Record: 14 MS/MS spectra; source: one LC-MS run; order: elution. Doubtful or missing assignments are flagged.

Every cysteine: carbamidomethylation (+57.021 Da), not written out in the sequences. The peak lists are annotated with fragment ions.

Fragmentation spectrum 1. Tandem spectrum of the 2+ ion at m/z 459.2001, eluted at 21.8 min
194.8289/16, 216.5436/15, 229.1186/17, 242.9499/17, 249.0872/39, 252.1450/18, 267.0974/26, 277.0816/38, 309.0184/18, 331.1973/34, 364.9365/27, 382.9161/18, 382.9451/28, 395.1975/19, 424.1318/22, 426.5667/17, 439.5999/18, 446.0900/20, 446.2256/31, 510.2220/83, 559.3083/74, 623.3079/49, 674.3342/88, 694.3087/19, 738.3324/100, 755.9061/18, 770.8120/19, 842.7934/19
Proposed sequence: no reliable match
Precursor neutral mass: 916.386 Da

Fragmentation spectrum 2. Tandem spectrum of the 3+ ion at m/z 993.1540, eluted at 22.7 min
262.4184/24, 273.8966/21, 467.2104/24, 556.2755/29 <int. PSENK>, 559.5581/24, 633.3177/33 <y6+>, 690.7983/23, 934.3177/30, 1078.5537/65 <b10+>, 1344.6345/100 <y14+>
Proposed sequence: LPEHKDGTTVPSENKPAAAGSEQPSSTNK, toss-up
Precursor neutral mass: 2976.440 Da

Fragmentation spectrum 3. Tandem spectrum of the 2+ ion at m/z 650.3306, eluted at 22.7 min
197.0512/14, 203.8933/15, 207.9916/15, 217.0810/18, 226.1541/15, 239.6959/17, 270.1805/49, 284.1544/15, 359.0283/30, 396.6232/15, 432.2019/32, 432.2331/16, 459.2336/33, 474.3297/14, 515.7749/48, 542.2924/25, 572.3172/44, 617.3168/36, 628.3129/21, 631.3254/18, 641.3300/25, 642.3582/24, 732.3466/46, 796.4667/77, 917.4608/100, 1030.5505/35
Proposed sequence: unknown
Precursor neutral mass: 1298.647 Da
Part of the spectrum fits: GVILGKDGKPCR [z=2] - b3+ at 270.1805 | y3+ at 432.2019 | y5+ at 617.3168 | y6+ at 732.3466 | y8+ at 917.4608 | y9+ at 1030.5505

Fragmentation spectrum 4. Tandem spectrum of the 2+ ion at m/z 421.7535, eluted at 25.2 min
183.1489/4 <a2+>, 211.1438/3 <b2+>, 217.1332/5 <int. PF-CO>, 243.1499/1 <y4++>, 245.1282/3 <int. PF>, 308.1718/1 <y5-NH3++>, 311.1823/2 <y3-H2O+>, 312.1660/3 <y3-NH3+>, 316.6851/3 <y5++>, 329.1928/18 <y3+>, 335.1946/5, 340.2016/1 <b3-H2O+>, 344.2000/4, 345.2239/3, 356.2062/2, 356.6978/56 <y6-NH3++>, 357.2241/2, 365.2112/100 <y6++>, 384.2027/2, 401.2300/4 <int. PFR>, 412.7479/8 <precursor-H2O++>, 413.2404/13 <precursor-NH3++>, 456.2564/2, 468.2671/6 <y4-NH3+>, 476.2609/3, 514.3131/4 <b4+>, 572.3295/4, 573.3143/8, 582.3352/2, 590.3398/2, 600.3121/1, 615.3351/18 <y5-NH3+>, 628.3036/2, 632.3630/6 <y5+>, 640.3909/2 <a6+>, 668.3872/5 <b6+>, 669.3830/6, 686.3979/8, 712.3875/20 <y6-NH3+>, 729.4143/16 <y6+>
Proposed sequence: IPFRPGR, very likely
Calculated monoisotopic mass: 841.4923 Da
Mass error: +0.2 ppm
Protein: Peroxidase (CTHT_0054130, G0SBM7)
Residues: 188-194
Precursor neutral mass: 841.492 Da

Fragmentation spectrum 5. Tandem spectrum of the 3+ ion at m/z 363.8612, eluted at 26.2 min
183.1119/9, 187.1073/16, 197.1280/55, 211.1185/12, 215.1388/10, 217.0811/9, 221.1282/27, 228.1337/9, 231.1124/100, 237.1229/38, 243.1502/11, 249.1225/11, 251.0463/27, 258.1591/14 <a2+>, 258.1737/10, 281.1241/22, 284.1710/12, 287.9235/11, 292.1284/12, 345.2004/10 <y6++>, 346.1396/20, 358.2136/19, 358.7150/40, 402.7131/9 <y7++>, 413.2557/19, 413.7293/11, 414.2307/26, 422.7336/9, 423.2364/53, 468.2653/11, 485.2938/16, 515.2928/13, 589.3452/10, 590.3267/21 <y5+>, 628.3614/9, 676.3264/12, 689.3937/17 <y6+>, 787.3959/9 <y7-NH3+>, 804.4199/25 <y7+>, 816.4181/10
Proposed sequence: VWDVTRGEK, likely
Precursor neutral mass: 1088.562 Da

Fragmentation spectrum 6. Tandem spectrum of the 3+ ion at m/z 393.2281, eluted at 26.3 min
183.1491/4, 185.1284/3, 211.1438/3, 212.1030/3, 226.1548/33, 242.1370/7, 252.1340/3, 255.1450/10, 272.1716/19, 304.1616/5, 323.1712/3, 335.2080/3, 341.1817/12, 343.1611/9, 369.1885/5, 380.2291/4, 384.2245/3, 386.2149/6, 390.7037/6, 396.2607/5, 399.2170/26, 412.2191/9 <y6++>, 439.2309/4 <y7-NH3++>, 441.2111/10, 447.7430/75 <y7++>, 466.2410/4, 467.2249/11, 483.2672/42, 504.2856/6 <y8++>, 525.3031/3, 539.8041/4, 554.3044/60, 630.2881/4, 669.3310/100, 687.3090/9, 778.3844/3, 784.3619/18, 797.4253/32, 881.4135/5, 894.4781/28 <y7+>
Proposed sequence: GIIATDYIRR, toss-up
Precursor neutral mass: 1176.662 Da
Likely co-fragmented peptide: GIKPPGYYER [z=3] - y2+ at 304.1616 | b4+ at 396.2607 | y3+ at 467.2249 | y4+ at 630.2881 | y5+ at 687.3090 | y6+ at 784.3619 | y7+ at 881.4135

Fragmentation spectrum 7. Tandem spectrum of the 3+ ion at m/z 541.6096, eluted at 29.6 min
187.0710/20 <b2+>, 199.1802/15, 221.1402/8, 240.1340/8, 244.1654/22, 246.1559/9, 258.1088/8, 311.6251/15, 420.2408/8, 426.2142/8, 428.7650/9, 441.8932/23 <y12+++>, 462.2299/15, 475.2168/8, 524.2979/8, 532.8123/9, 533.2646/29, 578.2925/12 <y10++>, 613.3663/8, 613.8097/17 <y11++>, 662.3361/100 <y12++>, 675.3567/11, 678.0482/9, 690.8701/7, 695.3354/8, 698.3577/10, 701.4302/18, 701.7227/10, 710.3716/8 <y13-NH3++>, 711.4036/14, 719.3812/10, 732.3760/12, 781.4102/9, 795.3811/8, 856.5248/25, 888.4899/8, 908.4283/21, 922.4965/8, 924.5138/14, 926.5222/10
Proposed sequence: GELPASAYVSSTERR, very likely
Calculated monoisotopic mass: 1621.8060 Da
Mass error: +0.6 ppm
Protein: Mitochondrial import inner membrane translocase subunit TIM50 (CTHT_0074700, G0SI68)
Residues: 138-152
Precursor neutral mass: 1621.807 Da

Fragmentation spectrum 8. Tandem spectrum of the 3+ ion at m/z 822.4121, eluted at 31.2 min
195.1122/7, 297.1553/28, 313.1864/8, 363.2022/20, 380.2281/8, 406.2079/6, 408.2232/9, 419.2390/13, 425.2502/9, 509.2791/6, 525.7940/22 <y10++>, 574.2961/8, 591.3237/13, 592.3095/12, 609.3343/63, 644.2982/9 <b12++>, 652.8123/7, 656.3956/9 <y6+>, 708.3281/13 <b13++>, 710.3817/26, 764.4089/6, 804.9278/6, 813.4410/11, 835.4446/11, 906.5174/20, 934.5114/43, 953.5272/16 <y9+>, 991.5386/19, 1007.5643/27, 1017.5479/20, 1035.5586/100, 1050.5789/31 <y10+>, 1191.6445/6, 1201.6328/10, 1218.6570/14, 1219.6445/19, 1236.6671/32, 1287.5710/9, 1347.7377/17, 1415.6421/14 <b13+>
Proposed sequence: KTDQNREAAGSEQPPAEPADLLK, toss-up
Precursor neutral mass: 2464.214 Da

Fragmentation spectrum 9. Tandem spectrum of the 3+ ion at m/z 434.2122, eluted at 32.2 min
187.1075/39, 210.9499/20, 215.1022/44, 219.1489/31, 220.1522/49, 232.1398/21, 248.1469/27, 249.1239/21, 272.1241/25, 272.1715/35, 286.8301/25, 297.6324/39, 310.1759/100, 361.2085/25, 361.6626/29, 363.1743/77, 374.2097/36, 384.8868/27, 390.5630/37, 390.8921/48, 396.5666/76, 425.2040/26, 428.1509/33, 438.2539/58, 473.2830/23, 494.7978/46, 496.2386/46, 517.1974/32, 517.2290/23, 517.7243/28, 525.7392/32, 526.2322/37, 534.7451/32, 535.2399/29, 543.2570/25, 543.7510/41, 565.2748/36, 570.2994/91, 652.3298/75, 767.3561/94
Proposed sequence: not identified
Precursor neutral mass: 1299.615 Da

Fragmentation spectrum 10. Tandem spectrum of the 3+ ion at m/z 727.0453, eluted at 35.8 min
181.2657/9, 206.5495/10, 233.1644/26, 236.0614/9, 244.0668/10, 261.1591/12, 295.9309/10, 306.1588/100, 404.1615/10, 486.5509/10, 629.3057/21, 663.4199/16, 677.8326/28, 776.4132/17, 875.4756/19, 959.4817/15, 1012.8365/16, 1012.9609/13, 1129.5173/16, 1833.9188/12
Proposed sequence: unidentified
Precursor neutral mass: 2178.114 Da

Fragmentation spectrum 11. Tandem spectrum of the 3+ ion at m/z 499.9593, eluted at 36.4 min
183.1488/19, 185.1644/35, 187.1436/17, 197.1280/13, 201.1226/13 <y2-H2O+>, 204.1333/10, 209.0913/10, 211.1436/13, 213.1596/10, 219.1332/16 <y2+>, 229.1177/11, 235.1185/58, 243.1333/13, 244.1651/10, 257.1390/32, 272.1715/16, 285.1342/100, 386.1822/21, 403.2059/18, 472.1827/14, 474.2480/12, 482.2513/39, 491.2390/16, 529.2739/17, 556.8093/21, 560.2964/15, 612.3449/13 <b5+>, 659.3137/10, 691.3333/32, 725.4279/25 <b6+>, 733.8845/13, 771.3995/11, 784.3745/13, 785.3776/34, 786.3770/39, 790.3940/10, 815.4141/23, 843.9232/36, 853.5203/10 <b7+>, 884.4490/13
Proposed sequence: IRVDQIKPVETSL, likely
Precursor neutral mass: 1496.856 Da

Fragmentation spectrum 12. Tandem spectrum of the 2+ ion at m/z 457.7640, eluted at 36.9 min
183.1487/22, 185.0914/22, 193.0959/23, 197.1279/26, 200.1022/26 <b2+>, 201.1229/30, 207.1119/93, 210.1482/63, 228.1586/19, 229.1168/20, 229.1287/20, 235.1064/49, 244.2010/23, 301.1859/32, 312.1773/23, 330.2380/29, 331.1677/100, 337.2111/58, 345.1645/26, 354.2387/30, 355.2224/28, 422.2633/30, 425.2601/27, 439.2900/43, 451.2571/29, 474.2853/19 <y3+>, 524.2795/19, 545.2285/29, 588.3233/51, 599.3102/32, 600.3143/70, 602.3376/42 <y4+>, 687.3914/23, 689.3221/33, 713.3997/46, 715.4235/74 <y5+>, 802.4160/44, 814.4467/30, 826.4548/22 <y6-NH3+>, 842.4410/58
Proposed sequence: AQLQWLR, toss-up
Precursor neutral mass: 913.513 Da

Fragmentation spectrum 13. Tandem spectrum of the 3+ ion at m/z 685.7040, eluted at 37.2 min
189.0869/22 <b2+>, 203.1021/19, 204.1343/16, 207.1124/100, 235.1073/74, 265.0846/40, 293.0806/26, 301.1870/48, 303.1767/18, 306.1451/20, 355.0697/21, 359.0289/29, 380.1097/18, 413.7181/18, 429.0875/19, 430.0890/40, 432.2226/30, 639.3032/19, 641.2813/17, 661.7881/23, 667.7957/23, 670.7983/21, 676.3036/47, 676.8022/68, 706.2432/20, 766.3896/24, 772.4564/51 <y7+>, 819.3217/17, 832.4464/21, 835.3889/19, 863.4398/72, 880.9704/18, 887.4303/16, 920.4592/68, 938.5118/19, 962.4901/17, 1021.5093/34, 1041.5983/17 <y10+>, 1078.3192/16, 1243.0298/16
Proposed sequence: TSPSKDGLLDAPTPLTNTVK, toss-up
Precursor neutral mass: 2054.090 Da
Likely co-fragmented peptide: TTFTGPPPSFYR [z=2] - b2+ at 203.1021 | y6+ at 766.3896 | y7+ at 863.4398 | y8+ at 920.4592 | y9+ at 1021.5093

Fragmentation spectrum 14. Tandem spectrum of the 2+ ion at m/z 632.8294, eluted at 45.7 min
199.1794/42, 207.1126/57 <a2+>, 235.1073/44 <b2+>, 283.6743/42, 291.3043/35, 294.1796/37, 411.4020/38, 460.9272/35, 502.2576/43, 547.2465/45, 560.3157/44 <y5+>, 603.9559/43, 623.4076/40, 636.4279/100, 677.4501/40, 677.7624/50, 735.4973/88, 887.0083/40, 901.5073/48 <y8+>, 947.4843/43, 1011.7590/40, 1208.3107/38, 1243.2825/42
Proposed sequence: SFEDLLASVQR, likely
Precursor neutral mass: 1263.644 Da

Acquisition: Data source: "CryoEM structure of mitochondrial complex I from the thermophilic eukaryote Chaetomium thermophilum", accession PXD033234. The specimen is from Thermochaetoides thermophila. Digestion: trypsin. Instrument: Orbitrap Fusion Lumos (fragmentation by HCD).